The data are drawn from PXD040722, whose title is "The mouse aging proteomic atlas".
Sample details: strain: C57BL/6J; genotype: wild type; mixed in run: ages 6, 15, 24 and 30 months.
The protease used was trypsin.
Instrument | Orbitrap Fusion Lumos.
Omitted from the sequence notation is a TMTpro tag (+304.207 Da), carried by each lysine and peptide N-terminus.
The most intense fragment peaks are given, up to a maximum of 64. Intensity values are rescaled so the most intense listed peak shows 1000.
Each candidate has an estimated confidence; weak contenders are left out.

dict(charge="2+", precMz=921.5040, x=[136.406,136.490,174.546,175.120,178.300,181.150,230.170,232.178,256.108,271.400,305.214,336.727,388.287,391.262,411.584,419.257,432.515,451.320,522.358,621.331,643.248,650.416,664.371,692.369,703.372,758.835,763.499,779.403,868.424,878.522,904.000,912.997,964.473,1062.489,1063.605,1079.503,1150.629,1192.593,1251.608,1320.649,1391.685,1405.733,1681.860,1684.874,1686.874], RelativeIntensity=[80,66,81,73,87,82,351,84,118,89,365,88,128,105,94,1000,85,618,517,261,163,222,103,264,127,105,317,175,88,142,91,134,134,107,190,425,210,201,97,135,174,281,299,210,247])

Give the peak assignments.
whole tag 305.21 | a1 391.26 | b1 419.26 | y1 451.32 | y2 522.36 | b2 621.33 | y3 650.42 | a3 664.37 | b3 692.37 | y10-H2O^2+ 703.37 | y4 763.50 | b4 779.40 | y5 878.52 | prec-NH3^2+ 913.00 | b6 964.47 | b7-NH3 1062.49 | y7 1063.61 | b7 1079.50 | y8 1150.63 | b8 1192.59 | b9 1320.65 | b10 1391.69 | y10-H2O 1405.73

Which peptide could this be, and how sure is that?
NW(ox)ASGQDLQAK
Confidence: high